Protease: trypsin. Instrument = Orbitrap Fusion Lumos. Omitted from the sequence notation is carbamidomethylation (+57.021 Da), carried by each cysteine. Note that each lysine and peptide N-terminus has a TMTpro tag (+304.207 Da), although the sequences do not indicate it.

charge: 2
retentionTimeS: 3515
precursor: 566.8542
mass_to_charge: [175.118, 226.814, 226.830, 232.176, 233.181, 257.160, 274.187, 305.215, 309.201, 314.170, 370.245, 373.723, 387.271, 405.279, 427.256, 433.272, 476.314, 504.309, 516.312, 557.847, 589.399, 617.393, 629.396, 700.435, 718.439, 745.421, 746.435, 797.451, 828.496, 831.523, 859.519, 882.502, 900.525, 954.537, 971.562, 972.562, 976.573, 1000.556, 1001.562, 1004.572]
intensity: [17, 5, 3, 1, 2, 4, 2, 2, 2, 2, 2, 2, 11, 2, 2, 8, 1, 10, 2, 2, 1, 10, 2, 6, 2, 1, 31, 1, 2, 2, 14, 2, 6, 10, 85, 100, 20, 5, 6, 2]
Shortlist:
1. QALELVR (almost certain)
Modified residues: only the fixed ones
Molecular formula: C44[13C]7H90N12[15N]2O14
Calculated monoisotopic mass: 1131.6936 Da
Precursor mass error: +0.2 ppm
Share of listed intensity explained: 34%
Cleavages seen: 6 of 6
Neutral mass: 1131.694 Da
Order taken from the database: none
Explained peaks:
746.435 b4
175.118 y1
859.519 b5
387.271 y3
504.309 b2
617.393 b3
433.272 b1
700.435 y6
257.160 y2-NH3
629.396 y5
370.245 y3-NH3
718.439 a4
557.847 precursor-H2O++
405.279 a1
516.312 y4
427.256 internal ALEL
314.170 internal ALE
831.523 a5
274.187 y2
305.215 whole tag
476.314 a2
589.399 a3